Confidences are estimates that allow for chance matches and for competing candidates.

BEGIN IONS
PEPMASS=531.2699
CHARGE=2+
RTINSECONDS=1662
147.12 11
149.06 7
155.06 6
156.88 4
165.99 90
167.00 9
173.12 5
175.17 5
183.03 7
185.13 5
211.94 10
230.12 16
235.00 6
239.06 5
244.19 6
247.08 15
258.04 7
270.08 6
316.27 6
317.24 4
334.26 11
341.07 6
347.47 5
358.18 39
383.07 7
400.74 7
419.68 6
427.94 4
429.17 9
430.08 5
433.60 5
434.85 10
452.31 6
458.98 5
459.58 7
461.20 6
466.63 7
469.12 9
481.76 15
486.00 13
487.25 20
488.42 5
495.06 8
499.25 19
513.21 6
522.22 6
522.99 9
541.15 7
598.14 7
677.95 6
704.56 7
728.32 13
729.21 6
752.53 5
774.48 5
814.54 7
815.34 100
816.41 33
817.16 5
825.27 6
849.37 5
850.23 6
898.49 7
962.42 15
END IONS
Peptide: VM(ox)SLQEPNK (confidence 99%)
Elemental formula: C44H76N12O16S
Calculated mass: 1060.5223 Da
Error: +2.8 ppm
Intensity explained: 44%
Backbone bonds with an ion: 6 of 8
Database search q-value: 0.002
Protein's organism: Filifactor alocis
Order taken from the database: L4-Q5, P7-N8
Interpreted peaks:
y1 147.12
y3 358.18
y4 487.25
y6 728.32
y7 815.34
y8 962.42
y8^2 481.76
b2 247.08
b3 334.26
y3-NH3 341.07
y4-H2O 469.12
b4-H2O 429.17
precursor-H2O^2 522.22
precursor-NH3^2 522.99
y4 13C 488.42
y6 13C 729.21
y7 13C 816.41

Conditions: The sample was obtained from Filifactor alocis. Sample conditions: material: cells; medium: fastidious anaerobe agar; time: 3 days; extract: tryptic digest (PreOmics iST). Protease used: trypsin. The peptide ions were fragmented by HCD; the mass spectrometer was Orbitrap Fusion. Low-resolution MS/MS; allow 0.5 m/z on fragment masses.